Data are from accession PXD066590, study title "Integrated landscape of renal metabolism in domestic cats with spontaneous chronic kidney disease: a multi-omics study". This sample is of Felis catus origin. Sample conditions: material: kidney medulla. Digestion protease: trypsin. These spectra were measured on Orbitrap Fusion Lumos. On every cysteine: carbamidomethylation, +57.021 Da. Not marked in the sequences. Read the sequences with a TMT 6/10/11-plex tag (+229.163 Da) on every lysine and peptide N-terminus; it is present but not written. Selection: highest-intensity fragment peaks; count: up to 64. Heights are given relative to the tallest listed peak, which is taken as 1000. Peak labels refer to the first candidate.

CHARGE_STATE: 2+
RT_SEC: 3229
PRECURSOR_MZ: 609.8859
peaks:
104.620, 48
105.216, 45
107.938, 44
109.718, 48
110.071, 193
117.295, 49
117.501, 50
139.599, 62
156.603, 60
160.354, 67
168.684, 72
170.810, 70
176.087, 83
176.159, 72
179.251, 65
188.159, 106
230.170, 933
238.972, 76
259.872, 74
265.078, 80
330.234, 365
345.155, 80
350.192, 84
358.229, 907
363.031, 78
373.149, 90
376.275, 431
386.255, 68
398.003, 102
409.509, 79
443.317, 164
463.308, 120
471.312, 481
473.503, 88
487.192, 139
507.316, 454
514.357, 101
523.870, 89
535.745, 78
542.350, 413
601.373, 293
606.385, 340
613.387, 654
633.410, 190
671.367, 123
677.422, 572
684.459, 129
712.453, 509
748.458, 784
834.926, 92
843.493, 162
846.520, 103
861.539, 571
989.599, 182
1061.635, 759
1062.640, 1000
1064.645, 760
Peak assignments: {"376.275": "y(1) +K", "507.316": "y(2) +M", "606.385": "y(3) +V", "677.422": "y(4) +A", "748.458": "y(5) +A", "861.539": "y(6) +I", "358.229": "b(1) +Q", "471.312": "b(2) +I", "542.350": "b(3) +A", "613.387": "b(4) +A", "712.453": "b(5) +V", "843.493": "b(6) +M", "330.234": "a(1)", "443.317": "a(2)", "514.357": "a(3)", "684.459": "a(5)", "601.373": "precursor-17^2", "230.170": "cleaved tag"}
Best candidate: QIAAVMK
Confidence in the match: confident
Modifications: only the fixed ones
Calculated monoisotopic mass: 1217.7572 Da
Bonds covered: 6 of 6
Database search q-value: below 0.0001
Protein: Aspartate aminotransferase (GOT1, A0ABI7YEG4)
Protein positions: 208-214
Residues whose order the peaks leave open: none